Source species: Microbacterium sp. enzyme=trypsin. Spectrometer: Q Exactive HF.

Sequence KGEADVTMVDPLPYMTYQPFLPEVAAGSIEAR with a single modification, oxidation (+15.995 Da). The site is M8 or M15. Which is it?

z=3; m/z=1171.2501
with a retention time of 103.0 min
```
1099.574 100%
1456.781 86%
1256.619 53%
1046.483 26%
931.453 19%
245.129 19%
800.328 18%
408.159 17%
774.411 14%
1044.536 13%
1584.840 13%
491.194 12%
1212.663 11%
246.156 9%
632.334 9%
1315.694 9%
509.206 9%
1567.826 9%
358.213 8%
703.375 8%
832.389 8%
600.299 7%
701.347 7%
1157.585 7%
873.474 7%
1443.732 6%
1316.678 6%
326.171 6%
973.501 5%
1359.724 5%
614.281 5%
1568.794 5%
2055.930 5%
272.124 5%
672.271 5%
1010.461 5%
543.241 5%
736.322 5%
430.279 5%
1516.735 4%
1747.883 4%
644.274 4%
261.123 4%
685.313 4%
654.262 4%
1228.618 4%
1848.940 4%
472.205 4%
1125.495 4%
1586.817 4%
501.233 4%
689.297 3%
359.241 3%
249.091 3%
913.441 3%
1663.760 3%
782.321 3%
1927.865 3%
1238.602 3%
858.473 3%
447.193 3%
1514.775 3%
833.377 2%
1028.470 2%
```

The location is M15: KGEADVTMVDPLPYM(ox)TYQPFLPEVAAGSIEAR. M15 accounts for b9 at 931.453, b10 at 1046.483 and b12 at 1256.619, which M8 cannot do.

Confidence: probable, 90%
Annotation:
245.129	PF internal
246.156	y2
249.091	M(ox)T internal
261.123	PY internal
326.171	DPL internal
358.213	PFL internal
408.159	PYM(ox) internal
447.193	DVTM internal
501.233	b5
509.206	PYM(ox)T internal
600.299	b6
632.334	y6
672.271	PYM(ox)TY internal
701.347	b7
703.375	y7
774.411	y8
800.328	PYM(ox)TYQ internal
832.389	b8
873.474	y9
913.441	b9-H2O
931.453	b9
1028.470	b18++
1046.483	b10
1099.574	y11
1212.663	y12
1228.618	a12
1238.602	b12-H2O
1256.619	b12
1359.724	y13
1456.781	y14
1516.735	b14
1567.826	y15-NH3
1584.840	y15
1663.760	b15
1747.883	y16
1848.940	y17
1927.865	b17
2055.930	b18
Another precursor seems to contribute: AAEAEAAAGEDFGGQSFTSEAAGAGTLADDEALAALR (3+, m/z 1171.21): b3 272.124, y3 359.241, y4 430.279, b5 472.205, b6 543.241, b7 614.281, b8 685.313, y8 858.473, y9 973.501, y10 1044.536, y16 1514.775